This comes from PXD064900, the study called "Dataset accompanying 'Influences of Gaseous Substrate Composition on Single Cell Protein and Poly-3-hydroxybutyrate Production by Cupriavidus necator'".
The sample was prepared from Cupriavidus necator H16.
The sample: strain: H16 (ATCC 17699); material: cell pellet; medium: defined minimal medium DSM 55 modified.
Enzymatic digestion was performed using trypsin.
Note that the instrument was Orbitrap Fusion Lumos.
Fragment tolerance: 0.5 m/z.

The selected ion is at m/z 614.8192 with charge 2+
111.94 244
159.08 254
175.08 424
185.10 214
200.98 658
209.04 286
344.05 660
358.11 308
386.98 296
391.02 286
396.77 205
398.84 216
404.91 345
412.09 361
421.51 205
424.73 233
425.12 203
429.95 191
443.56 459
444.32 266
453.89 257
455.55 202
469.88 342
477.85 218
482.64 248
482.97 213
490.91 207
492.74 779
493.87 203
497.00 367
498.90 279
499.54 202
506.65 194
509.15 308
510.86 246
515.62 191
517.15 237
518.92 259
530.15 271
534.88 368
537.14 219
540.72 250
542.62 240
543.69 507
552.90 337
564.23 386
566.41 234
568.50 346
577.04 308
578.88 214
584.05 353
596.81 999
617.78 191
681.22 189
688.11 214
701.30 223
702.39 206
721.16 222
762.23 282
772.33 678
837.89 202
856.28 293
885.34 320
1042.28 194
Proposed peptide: DIDLAHFIER - 95%
Modifications: none; Precursor error: -0.8 ppm; Share of listed intensity explained: 17%; Measured neutral mass: 1227.624 Da; Stretches of unproven order: D1-D3, F7-E9
Interpreted peaks:
772.33 y6
344.05 b3
200.98 a2
175.08 y1
564.23 y4
885.34 y7
701.30 y5